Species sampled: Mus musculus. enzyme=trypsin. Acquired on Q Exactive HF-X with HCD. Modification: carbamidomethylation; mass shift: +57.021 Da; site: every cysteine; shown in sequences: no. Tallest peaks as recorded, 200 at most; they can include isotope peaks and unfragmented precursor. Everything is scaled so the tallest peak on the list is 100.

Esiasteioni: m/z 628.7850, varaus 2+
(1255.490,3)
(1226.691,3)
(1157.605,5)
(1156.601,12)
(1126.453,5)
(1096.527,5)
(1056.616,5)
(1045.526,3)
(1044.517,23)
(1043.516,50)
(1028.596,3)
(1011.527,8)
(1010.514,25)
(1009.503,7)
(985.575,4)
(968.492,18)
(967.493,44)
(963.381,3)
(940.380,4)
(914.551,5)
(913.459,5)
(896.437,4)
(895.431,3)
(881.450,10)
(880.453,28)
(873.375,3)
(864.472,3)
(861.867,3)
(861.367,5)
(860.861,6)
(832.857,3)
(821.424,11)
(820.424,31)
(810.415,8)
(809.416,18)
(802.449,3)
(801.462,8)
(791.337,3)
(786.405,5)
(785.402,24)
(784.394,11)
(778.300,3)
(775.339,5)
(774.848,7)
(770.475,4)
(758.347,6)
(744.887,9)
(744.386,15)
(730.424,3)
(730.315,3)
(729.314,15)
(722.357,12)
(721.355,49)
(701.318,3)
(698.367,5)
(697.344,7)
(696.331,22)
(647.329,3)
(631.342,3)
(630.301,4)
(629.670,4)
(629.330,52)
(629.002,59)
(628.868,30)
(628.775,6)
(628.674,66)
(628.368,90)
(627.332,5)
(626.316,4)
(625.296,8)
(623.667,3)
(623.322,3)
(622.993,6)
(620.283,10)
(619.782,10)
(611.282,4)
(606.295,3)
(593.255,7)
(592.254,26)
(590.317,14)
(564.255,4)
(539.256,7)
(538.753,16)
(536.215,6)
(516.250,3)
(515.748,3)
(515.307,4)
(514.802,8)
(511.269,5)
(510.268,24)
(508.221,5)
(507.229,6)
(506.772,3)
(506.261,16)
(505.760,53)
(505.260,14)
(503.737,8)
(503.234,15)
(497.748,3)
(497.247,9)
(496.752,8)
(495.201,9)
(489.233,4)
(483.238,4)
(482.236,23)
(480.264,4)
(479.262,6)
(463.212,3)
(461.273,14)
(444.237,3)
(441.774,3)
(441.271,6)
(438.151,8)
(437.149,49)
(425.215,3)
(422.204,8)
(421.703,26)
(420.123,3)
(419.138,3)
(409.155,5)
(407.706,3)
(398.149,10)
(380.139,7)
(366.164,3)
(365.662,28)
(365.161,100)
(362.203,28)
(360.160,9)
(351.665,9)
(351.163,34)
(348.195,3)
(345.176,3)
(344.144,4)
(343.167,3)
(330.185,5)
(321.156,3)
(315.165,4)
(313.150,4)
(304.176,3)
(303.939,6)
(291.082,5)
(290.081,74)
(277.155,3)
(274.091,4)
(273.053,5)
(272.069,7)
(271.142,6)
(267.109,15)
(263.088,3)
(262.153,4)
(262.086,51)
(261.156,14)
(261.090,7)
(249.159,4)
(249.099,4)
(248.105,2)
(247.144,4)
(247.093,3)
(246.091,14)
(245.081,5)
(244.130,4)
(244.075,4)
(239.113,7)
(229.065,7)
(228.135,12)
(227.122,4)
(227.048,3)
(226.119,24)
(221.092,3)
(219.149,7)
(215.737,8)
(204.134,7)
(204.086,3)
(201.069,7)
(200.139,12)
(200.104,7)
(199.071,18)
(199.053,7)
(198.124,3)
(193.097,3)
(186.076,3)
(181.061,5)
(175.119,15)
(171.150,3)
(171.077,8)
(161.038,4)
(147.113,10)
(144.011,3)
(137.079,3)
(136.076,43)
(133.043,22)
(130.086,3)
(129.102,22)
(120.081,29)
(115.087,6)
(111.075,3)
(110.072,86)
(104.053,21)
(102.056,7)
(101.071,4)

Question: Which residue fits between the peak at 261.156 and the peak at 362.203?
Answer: The two peaks differ by 101.047; this matches threonine (T), residue mass 101.048.

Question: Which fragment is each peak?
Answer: 290.081 -> b2 | 262.086 -> a2 | 437.149 -> b3 | 721.355 -> y6 | 967.493 -> y8 | 820.424 -> y7 | 120.081 -> imm. F | 362.203 -> y3 | 133.043 -> a1 | 129.102 -> y1-H2O | 104.053 -> imm. M | 968.492 -> y8+i | 261.156 -> y2 | 590.317 -> y5 | 461.273 -> y4 | 722.357 -> y6+i | 821.424 -> y7+i | 147.113 -> y1 | 619.782 -> precursor-H2O^2 | 620.283 -> precursor-H2O^2+i | 360.160 -> VME internal | 438.151 -> b3+i | 272.069 -> b2-H2O | 102.056 -> imm. E | 536.215 -> b4 | 507.229 -> EFVM internal | 291.082 -> b2+i | 1096.527 -> y9 | 508.221 -> a4 | 409.155 -> a3 | 315.165 -> VTN internal | 244.130 -> y2-NH3 | 345.176 -> y3-NH3 | 130.086 -> y1-NH3 | 419.138 -> b3-H2O | 263.088 -> a2+i

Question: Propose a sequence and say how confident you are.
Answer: {"CEFVMEVTNK": 0.99}
Apparently also in the isolation window: HEMPPHIYAIADTAYR [z=3] - 175.119 -> y1 | 267.109 -> b2 | 398.149 -> b3 | 495.201 -> b4 | 510.268 -> y4 | 592.254 -> b5 | 625.296 -> y5 | 696.331 -> y6 | 729.314 -> b6 | 809.416 -> y7 | 880.453 -> y8 | 1043.516 -> y9 | 1156.601 -> y10